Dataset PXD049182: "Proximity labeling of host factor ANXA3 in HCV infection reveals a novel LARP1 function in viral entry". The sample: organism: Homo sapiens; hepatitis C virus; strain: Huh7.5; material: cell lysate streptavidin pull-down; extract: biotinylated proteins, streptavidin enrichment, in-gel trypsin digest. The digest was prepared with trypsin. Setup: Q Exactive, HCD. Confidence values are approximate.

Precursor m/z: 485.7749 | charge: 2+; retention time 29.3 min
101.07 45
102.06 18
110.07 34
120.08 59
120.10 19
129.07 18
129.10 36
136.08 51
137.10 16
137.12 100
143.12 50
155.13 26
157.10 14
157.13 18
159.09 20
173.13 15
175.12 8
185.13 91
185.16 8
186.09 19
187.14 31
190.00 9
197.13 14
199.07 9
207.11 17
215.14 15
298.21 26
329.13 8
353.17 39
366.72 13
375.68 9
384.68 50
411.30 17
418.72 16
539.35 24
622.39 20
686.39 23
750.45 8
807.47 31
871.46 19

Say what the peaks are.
{"y1": 185.13, "y2": 298.21, "y3": 411.30, "y4": 539.35, "y5": 686.39, "y7": 871.46, "b2": 157.10, "y5-CH4SO": 622.39, "y6-CH4SO": 750.45, "y7-CH4SO": 807.47, "a2": 129.10, "imm. Q": 101.07}

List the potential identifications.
{"VGQM[Oxidation]QILR[Label:13C(6)15N(4)]": "near certain, 99%"}

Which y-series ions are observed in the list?
y1, y2, y3, y4, y5 and y7.

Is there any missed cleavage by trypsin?
Missed sites: 0.

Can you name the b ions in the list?
b2.